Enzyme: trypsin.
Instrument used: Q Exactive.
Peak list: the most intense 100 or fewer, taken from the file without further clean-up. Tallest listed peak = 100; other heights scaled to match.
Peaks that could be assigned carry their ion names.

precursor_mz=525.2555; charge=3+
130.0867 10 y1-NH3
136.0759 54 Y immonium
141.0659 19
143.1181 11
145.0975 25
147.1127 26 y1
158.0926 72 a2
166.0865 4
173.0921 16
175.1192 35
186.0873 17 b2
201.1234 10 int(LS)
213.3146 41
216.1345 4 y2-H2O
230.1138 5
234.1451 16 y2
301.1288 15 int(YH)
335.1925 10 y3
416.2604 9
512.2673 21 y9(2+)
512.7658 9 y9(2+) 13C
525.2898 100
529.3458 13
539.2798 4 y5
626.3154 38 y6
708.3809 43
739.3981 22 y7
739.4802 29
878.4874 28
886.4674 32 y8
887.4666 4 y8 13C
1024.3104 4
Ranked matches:
- NAAMYHFLSGFTSK, 99%
Molecular formula: C72H104N18O20S | Mass error: +3.3 ppm | Explained intensity: 49% | Bond coverage: 9 of 13 | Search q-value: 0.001 | Observed mass: 1572.745 Da | Stretches of unproven order: N1-A2, A3-Y5, G10-F11